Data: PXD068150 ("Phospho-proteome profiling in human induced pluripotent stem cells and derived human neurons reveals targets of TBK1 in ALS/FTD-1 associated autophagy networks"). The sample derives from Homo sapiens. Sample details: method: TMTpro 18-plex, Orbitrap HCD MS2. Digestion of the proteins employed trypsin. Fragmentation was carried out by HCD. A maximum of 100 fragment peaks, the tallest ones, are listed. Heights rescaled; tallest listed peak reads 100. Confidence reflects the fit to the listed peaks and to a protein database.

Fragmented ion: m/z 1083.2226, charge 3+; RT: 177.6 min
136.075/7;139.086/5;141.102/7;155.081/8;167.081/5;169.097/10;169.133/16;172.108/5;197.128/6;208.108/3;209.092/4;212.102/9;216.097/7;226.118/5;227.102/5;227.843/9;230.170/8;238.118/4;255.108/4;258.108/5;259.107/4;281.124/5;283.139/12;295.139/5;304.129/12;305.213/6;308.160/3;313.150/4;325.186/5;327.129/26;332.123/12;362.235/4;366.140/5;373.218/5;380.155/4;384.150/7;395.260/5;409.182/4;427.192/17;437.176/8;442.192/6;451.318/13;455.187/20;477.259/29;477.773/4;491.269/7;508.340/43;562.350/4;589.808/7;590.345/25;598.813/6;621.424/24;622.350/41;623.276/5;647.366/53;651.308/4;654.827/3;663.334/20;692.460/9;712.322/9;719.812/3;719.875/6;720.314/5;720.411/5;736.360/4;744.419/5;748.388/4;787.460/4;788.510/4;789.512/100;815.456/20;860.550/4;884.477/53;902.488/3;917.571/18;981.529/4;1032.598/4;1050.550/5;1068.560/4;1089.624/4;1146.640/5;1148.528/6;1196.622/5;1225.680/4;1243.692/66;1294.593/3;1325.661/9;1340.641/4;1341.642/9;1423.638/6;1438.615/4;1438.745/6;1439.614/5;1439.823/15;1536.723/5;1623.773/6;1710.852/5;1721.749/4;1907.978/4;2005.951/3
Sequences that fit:
* [+304.2071]-GDLGPAS[+79.9663]PSQELGSQPVPGGDGAPALGK[+304.2071] [fairly confident]
Modifications: a TMTpro tag on the N-terminus, phosphorylation on S7 and a TMTpro tag on K28; Mass error: +1.3 ppm; Source protein: Taperin (TPRN, Q4KMQ1); Position in protein: 356-383; Species: Homo sapiens
Peak annotations: 451.318 is y1, 508.340 is y2, 621.424 is y3, 692.460 is y4, 789.512 is y5, 395.260 is y5 2+, 860.550 is y6, 917.571 is y7, 1032.598 is y8, 1089.624 is y9, 1146.640 is y10, 1243.692 is y11, 622.350 is y11 2+, 1439.823 is y13, 720.411 is y13 2+, 362.235 is b1, 477.259 is b2, 590.345 is b3, 647.366 is b4, 744.419 is b5, 815.456 is b6, 1294.593 is b10, 1423.638 is b11, 1536.723 is b12, 1225.680 is y11-H2O, 884.477 is b7-H3PO4, 981.529 is b8-H3PO4, 1068.560 is b9-H3PO4, 1148.528 is b9-H2O, 1196.622 is b10-H3PO4, 1325.661 is b11-H3PO4, 1438.745 is b12-H3PO4, 1710.852 is b15-H3PO4, 562.350 is a3, 787.460 is a6, 1050.550 is precursor-H3PO4 3+, 141.102 is internal PA-CO, 155.081 is internal GP, 169.097 is internal PA, 169.133 is internal PV-CO, 197.128 is internal PV, 212.102 is internal PGG, 216.097 is internal SQ, 226.118 is internal QP, 258.108 is internal QE, 295.139 is internal PSQ-H2O, 313.150 is internal PSQ, 325.186 is internal QPV, 327.129 is internal PGGD, 384.150 is internal PGGDG, 442.192 is internal PSQE, 455.187 is internal PGGDGA, 305.213 is cleaved tag